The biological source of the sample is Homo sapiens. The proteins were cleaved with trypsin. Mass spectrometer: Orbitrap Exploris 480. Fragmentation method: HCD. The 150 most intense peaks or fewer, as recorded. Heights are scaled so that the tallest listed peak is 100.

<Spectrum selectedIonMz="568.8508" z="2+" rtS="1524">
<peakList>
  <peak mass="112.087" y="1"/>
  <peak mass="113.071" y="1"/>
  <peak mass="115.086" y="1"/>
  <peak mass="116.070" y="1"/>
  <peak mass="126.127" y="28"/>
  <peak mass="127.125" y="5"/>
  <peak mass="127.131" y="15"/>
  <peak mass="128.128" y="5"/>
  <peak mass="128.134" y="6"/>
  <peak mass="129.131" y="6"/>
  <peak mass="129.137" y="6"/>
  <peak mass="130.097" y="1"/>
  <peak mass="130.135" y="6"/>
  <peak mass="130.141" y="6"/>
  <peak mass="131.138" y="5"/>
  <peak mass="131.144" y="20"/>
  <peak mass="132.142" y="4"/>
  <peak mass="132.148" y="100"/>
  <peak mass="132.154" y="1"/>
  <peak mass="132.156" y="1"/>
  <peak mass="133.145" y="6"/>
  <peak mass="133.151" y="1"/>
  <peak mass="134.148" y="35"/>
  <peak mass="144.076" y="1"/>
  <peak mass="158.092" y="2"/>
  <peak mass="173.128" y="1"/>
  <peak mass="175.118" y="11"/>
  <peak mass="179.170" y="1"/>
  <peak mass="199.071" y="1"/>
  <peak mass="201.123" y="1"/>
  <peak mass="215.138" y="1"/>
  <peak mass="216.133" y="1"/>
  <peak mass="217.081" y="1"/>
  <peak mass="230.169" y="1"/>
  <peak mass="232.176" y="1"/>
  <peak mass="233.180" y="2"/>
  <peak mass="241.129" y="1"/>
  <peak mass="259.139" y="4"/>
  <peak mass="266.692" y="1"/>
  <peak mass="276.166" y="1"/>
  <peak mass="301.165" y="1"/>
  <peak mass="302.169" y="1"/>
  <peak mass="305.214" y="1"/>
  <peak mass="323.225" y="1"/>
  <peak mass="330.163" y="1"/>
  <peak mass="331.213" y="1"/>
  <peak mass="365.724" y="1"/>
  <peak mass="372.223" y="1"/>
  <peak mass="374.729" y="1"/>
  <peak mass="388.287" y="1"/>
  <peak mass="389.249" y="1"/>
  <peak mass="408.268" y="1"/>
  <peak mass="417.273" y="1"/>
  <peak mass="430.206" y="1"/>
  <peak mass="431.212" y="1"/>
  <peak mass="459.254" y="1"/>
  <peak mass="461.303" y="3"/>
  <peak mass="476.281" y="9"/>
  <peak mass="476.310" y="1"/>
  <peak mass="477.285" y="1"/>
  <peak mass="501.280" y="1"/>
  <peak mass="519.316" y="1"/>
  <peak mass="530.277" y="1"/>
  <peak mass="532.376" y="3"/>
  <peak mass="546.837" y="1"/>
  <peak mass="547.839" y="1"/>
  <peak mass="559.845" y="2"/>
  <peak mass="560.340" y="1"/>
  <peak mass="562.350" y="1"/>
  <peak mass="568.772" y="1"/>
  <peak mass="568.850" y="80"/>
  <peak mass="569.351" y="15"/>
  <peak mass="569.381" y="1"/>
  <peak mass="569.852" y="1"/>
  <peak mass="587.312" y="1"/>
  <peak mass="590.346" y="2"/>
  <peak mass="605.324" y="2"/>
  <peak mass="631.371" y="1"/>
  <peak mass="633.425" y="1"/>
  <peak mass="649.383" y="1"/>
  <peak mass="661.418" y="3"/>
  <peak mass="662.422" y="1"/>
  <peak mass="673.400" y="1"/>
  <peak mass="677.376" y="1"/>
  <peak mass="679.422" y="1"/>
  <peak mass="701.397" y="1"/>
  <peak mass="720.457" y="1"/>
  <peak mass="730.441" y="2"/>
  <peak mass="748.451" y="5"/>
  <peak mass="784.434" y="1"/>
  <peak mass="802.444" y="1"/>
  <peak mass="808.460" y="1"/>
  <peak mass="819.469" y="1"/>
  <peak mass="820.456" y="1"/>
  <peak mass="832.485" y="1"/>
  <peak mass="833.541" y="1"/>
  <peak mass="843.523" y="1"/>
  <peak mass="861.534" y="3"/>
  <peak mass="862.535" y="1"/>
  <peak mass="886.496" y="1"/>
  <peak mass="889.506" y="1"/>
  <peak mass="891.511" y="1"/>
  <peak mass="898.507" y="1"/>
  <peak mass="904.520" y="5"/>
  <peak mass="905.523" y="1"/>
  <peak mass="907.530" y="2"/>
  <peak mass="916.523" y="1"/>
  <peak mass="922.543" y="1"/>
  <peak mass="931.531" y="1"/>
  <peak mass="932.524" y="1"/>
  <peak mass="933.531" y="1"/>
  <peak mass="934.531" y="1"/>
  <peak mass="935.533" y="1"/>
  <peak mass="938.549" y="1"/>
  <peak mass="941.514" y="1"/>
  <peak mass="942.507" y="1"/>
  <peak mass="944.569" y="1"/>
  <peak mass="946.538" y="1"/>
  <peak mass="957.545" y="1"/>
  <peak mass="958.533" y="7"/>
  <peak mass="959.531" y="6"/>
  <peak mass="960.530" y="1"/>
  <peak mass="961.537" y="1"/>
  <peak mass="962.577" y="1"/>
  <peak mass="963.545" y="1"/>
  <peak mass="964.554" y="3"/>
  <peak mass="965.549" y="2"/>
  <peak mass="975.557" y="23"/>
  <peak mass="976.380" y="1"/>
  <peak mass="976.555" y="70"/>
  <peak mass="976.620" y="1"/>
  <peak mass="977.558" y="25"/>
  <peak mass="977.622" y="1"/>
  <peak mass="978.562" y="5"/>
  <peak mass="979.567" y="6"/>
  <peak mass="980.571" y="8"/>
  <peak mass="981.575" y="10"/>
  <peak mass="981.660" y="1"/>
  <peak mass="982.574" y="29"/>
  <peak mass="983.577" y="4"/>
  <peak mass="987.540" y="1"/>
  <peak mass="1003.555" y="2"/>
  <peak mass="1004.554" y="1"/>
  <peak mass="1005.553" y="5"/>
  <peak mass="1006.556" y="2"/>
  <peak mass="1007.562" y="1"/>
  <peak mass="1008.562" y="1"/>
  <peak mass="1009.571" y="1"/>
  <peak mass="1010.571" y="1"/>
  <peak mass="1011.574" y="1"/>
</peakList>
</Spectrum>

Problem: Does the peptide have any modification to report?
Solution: Yes. What should be reported: a TMTpro tag on K2.

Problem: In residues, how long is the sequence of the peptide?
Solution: 7 residues.

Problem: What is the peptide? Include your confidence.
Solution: VK[TMTpro]ESITR - confident

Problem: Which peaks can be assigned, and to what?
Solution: 175.118: y1 +R | 276.166: y2 +T | 389.249: y3 +I | 476.281: y4 +S | 605.324: y5 +E | 519.316: y6++ +K[TMTpro] | 532.376: b2 +VK[TMTpro] | 661.418: b3 +E | 748.451: b4 +S | 374.729: b4++ | 861.534: b5 +I | 962.577: b6 +T | 158.092: y1-NH3 | 259.139: y2-NH3 | 372.223: y3-NH3 | 459.254: y4-NH3 | 587.312: y5-H2O | 730.441: b4-H2O | 365.724: b4-H2O++ | 843.523: b5-H2O | 944.569: b6-H2O | 633.425: a3 | 720.457: a4 | 833.541: a5 | 559.845: prec-H2O++ | 560.340: prec-NH3++ | 568.850: prec++ | 302.169: int. SIT | 330.163: int. ESI | 431.212: int. ESIT | 631.371: int. K[TMTpro]ES-H2O | 649.383: int. K[TMTpro]ES | 112.087: immonium R-NH3 | 305.214: whole tag | 126.127: tag reporter | 127.125: tag reporter | 127.131: tag reporter | 128.128: tag reporter | 128.134: tag reporter | 129.131: tag reporter | 129.137: tag reporter | 130.135: tag reporter | 130.141: tag reporter | 131.138: tag reporter | 131.144: tag reporter | 132.142: tag reporter | 132.148: tag reporter | 132.154: tag reporter | 133.145: tag reporter | 133.151: tag reporter | 134.148: tag reporter | 477.285: y4 M+1 | 569.351: prec++ M+1 | 569.852: prec++ M+2 | 662.422: b3 M+1 | 862.535: b5 M+1

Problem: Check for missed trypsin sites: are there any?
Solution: The sequence shows 1: after K2.

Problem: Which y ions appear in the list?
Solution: y1, y2, y3, y4, y5 and y6.